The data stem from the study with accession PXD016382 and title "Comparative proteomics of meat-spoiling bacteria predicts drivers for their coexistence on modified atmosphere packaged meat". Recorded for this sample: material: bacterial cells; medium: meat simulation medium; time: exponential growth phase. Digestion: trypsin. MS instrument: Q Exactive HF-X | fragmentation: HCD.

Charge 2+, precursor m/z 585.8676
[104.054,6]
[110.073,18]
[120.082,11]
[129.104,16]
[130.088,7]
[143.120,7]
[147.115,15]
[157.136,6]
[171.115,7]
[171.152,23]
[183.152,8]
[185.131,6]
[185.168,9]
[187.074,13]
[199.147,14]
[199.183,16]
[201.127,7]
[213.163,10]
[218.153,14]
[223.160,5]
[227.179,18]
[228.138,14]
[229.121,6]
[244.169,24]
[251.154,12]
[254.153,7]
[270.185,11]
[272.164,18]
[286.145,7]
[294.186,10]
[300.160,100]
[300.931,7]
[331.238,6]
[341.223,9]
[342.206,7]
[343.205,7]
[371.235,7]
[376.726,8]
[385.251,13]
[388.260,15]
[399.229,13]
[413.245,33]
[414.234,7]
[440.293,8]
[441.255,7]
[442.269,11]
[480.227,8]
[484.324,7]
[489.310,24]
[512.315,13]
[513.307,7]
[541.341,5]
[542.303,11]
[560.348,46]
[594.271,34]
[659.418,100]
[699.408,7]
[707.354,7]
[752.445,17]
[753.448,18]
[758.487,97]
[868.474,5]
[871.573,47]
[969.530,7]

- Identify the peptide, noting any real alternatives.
  ADILVVATGLAK
Probability: 99%

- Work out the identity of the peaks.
  147.12  y1
218.15  y2
331.24  y3
388.26  y4
489.31  y5
560.35  y6
659.42  y7
758.49  y8
871.57  y9
187.07  b2
300.16  b3
413.25  b4
512.32  b5
129.10  y1-H2O
130.09  y1-NH3
201.13  y2-NH3
371.24  y4-NH3
484.32  y10-NH3++
541.34  y11-H2O++
272.16  a3
385.25  a4
143.12  int VA-CO
157.14  int LA-CO
171.12  int VA
171.15  int VV-CO
185.13  int LA
185.17  int LV-CO
199.15  int VV
199.18  int IL-CO
213.16  int LV
227.18  int IL
229.12  int DI
270.19  int VVA
342.21  int DIL
343.21  int ATGL

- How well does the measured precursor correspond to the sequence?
  The computed m/z is 585.8583; the error is therefore +15.9 ppm.

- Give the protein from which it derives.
  Bifunctional protein FolD (folD, A0A1D2L758, Brochothrix thermosphacta), residues 202 to 213.

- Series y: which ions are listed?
  y1, y2, y3, y4, y5, y6, y7, y8 and y9.

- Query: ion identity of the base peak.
  mz=300.160; ion=b3; description=the first 3 residues (ADI), charge 1+